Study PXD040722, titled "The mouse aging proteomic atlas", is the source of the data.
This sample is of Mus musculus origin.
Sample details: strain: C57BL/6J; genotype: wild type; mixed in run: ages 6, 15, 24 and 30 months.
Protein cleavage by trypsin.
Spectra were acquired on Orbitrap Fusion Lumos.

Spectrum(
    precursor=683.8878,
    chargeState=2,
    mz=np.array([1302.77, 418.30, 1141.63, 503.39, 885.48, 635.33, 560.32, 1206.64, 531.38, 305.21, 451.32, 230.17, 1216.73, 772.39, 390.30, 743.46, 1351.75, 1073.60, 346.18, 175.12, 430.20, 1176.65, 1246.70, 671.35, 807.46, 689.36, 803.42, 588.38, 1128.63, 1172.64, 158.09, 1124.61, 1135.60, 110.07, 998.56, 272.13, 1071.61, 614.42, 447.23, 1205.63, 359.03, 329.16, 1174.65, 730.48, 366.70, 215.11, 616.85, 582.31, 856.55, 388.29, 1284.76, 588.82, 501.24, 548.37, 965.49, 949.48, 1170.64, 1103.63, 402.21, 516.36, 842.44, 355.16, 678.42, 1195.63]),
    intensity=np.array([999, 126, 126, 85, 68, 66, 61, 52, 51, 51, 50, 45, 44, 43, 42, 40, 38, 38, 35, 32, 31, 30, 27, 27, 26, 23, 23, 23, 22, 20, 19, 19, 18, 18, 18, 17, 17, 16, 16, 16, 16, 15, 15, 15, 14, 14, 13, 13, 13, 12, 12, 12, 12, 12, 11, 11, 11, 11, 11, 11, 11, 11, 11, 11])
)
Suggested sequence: (+304.21)-LIM(+15.99)ELTGGGR (0.99)
Mods: a TMTpro tag on the N-terminus and oxidation on M3; Formula: C52[13C]7H104N14[15N]2O18S; Calculated mass: 1365.7611 Da; Explained intensity: 32%; Protein: Myozenin-1 (Myoz1, Q9JK37); Position in protein: 18-27; Protein's organism: Mus musculus; Precursor neutral mass: 1365.761 Da; Residues whose order the peaks leave open: none
Assignments:
- 418.30: b1
- 503.39: a2
- 885.48: y9-CH4SO
- 560.32: y6
- 531.38: b2
- 305.21: intact tag
- 772.39: y8-CH4SO
- 390.30: a1
- 743.46: b4-CH4SO
- 346.18: y4
- 175.12: y1
- 430.20: y5-NH3
- 671.35: y7-H2O
- 807.46: b4
- 689.36: y7
- 158.09: y1-NH3
- 272.13: y3-NH3
- 614.42: b3-CH4SO
- 447.23: y5
- 329.16: y4-NH3
- 1174.65: b9-H2O
- 215.11: y2-NH3
- 856.55: b5-CH4SO
- 949.48: y9
- 678.42: b3